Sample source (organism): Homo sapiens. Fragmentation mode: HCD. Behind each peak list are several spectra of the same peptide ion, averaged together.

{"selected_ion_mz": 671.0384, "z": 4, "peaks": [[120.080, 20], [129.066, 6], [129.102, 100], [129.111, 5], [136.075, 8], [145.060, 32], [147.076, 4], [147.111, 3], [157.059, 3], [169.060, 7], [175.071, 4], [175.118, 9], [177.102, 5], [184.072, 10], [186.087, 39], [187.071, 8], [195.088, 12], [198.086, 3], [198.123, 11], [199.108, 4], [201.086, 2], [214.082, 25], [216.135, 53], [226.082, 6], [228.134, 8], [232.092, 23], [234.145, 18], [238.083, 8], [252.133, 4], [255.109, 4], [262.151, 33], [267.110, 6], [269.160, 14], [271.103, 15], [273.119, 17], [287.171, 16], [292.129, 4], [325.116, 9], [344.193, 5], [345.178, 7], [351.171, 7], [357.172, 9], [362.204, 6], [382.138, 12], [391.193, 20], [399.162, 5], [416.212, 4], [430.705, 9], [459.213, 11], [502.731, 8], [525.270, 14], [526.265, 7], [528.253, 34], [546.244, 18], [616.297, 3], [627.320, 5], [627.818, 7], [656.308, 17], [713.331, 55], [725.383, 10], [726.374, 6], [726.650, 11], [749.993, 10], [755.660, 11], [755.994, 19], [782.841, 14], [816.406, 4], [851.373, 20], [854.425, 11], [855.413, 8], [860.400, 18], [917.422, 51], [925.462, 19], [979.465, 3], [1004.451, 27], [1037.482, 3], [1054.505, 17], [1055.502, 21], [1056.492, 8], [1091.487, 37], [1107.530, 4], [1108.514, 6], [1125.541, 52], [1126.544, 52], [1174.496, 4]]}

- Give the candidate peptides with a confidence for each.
  SGSGQSSGFGQHGSGSGQSSGFGQHESR
Chance of being right: 0.99

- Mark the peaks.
  120.080 is F immonium, 129.111 is R immonium, 145.060 is b_2, 147.076 is internal SS-CO, 157.059 is internal SS-H2O, 175.071 is internal SS, 175.118 is y_1, 186.087 is internal GQ, 195.088 is internal HG, 214.082 is b_3-H2O, 232.092 is b_3, 255.109 is internal SGQ-H2O, 262.151 is y_2, 267.110 is internal HE, 271.103 is b_4-H2O, 273.119 is internal SGQ, 292.129 is internal SGF, 357.172 is y_6^2+, 391.193 is y_3, 399.162 is b_5-H2O, 430.705 is y_7^2+, 459.213 is y_8^2+, 502.731 is y_9^2+, 528.253 is y_4, 546.244 is y_10^2+, 656.308 is y_5, 713.331 is y_6, 726.650 is y_22^3+, 755.660 is y_23^3+, 755.994 is y_23^3+ iso1, 782.841 is y_16^2+, 851.373 is y_17^2+, 860.400 is y_7, 917.422 is y_8, 1004.451 is y_9, 1091.487 is y_10, 1174.496 is b_13

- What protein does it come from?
  Filaggrin-2 (FLG2, Q5D862), residues 585 to 612.

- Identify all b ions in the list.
  b2, b3 and b13.

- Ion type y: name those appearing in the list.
  y1, y2, y3, y4, y5, y6, y7, y8, y9, y10, y16, y17, y22 and y23.

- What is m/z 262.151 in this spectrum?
  Ion: y_2. m/z: 262.151. Corresponds to the last 2 residues (SR), charge 1+.